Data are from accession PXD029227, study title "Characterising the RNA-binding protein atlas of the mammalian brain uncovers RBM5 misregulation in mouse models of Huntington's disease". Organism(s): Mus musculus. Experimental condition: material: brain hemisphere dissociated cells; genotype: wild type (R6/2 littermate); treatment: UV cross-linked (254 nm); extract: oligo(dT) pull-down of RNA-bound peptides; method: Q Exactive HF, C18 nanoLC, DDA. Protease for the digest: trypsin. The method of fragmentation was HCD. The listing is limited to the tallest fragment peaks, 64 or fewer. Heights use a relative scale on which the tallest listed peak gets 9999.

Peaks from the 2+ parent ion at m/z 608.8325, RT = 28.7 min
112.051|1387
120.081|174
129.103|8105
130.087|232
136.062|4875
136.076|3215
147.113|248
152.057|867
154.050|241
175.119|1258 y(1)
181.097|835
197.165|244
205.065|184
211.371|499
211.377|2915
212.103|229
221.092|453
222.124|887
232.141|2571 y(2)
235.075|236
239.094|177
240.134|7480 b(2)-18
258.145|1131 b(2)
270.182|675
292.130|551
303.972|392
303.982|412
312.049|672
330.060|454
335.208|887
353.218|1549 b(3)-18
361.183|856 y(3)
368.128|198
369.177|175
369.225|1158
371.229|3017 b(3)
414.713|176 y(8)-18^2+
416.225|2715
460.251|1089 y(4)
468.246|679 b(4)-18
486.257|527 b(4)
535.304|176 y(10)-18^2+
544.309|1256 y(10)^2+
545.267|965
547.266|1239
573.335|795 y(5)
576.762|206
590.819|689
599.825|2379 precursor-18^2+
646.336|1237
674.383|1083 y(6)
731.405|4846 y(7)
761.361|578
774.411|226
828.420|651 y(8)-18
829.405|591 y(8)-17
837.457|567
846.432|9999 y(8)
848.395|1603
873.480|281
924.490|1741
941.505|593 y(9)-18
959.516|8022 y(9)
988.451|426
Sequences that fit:
#1 EKLN[+0.9840]GTIVEGR, secure, 99%
Formula: C51H89N15O19; Error: +3.7 ppm; Intensity explained: 54%; Cleavages seen: 10 of 10; From protein: RNA binding protein fox-1 homolog 3 (Rbfox3, Q8BIF2); Species: Mus musculus; Precursor neutral mass: 1215.650 Da